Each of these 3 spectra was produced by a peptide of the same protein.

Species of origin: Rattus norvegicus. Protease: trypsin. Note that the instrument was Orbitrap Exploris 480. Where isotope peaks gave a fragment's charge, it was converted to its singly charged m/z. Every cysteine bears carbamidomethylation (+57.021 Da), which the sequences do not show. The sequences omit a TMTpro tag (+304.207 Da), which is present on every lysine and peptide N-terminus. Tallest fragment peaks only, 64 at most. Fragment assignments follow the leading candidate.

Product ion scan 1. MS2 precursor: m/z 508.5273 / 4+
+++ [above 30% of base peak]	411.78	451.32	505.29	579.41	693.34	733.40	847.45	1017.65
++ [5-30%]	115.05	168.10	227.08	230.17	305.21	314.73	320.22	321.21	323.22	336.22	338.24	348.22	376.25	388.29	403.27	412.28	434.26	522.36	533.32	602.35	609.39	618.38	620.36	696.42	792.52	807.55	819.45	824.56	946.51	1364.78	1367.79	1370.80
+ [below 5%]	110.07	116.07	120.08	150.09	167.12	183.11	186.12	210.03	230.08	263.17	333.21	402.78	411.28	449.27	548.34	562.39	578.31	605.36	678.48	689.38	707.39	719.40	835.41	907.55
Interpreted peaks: 451.32 y1, 522.36 y2, 609.39 y3, 696.42 y4, 434.26 b1, 533.32 b2, 620.36 b3, 707.39 b4, 602.35 b3-H2O, 689.38 b4-H2O, 305.21 intact tag
Proposed sequence: EVSSSGQEVQSSAK
Certainty: 99%

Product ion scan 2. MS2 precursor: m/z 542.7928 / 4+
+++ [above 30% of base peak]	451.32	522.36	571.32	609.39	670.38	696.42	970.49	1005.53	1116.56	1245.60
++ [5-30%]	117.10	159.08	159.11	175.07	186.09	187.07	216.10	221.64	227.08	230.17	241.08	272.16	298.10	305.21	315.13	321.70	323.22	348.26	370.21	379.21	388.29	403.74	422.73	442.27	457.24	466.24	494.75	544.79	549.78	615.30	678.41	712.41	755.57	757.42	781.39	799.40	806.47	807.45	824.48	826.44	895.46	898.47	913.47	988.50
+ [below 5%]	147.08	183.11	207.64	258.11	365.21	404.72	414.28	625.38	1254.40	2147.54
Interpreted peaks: 451.32 y1, 522.36 y2, 609.39 y3, 696.42 y4, 824.48 y5, 442.27 b1, 221.64 b1++, 571.32 b2, 670.38 b3, 757.42 b4, 379.21 b4++, 422.73 b5++, 466.24 b6++, 988.50 b7, 494.75 b7++, 1116.56 b8, 1245.60 b9, 678.41 y4-H2O, 806.47 y5-H2O, 807.45 y5-NH3, 403.74 y5-H2O++, 370.21 b4-H2O++, 826.44 b5-H2O, 913.47 b6-H2O, 457.24 b6-H2O++, 970.49 b7-H2O, 549.78 b8-H2O++, 414.28 a1, 147.08 internal SS-CO, 159.08 internal SA, 175.07 internal SS, 186.09 internal GQ, 216.10 internal QS, 258.11 internal QE, 315.13 internal GQE, 305.21 intact tag
Proposed sequence: HEVSSSGQEVQSSAK
Certainty: 99%

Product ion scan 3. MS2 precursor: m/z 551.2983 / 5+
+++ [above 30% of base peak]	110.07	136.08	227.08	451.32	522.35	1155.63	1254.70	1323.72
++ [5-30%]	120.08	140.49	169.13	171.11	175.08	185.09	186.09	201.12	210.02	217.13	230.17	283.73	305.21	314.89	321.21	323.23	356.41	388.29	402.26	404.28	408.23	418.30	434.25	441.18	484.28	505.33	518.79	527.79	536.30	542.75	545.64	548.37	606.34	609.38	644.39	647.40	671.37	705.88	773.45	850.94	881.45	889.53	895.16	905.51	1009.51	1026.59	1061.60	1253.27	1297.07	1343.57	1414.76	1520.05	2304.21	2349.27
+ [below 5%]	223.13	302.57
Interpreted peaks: 451.32 y1, 522.35 y2, 609.38 y3, 418.30 b1, 647.40 b3, 889.53 b5, 1026.59 b6, 1155.63 b7, 1254.70 b8, 671.37 b9++, 850.94 b13++, 505.33 y2-NH3, 1323.72 b9-H2O, 705.88 b10-H2O++, 186.09 internal GQ, 110.07 immonium H, 305.21 intact tag
Proposed sequence: ITQIEHEVSSSGQEVQSSAK
Certainty: 99%

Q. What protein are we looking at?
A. Keratin, type I cytoskeletal 9 (KRT9, P35527, Homo sapiens).

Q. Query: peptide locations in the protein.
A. ITQIEHEVSSSGQEVQSSAK (349-368), HEVSSSGQEVQSSAK (354-368), EVSSSGQEVQSSAK (355-368).

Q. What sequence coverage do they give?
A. They cover 3% of the protein, 20 of its 623 residues.